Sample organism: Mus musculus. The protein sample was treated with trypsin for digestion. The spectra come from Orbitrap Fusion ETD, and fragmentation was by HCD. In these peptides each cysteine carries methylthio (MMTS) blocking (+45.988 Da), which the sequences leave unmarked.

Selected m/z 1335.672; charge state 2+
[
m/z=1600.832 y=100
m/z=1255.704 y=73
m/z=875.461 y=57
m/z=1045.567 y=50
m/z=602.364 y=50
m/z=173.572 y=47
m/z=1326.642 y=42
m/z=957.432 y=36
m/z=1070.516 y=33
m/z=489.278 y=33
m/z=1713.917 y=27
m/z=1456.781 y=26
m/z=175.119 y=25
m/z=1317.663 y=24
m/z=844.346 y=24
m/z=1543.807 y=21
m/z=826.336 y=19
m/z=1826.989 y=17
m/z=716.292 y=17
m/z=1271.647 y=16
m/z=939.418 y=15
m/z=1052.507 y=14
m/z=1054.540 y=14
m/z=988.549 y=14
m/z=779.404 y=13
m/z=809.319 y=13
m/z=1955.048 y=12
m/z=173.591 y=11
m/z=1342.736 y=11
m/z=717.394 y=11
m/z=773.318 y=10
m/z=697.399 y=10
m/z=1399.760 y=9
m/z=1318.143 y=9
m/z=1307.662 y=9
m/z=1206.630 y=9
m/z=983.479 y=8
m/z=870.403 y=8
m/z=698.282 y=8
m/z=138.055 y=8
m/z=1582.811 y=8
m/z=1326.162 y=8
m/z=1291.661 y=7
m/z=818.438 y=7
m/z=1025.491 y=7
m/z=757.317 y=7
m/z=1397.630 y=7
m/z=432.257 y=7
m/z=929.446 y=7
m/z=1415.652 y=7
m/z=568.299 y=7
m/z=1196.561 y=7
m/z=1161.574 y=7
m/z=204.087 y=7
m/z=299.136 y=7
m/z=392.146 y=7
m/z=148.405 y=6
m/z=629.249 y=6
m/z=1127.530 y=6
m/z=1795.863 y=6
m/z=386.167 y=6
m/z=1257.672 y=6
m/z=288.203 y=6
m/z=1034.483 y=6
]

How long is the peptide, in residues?
Residue count: 31.

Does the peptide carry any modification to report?
No, none to report.

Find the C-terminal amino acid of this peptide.
That is arginine (R).

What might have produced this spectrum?
SPGGSSGGEGALIGSGGSPLGLGTDIGGSIR, probability 99%

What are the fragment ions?
175.119,y1+
288.203,y2+
299.136,b4+
386.167,b5+
432.257,y4+
489.278,y5+
602.364,y6+
698.282,b9-H2O+
716.292,b9+
717.394,y7+
773.318,b10+
818.438,y8+
826.336,b11-H2O+
844.346,b11+
875.461,y9+
939.418,b12-H2O+
957.432,b12+
988.549,y10+
1045.567,y11+
1052.507,b13-H2O+
1070.516,b13+
1127.530,b14+
1196.561,b15-H2O+
1255.704,y13+
1342.736,y14+
1397.630,b18-H2O+
1399.760,y15+
1415.652,b18+
1456.781,y16+
1543.807,y17+
1582.811,y18-H2O+
1600.832,y18+
1713.917,y19+
1795.863,b22+
1826.989,y20+
1955.048,y22+

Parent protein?
Fatty-acid amide hydrolase 1 (Faah, O08914), residues 213 to 243.

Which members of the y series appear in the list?
y1, y2, y4, y5, y6, y7, y8, y9, y10, y11, y13, y14, y15, y16, y17, y18, y19, y20 and y22.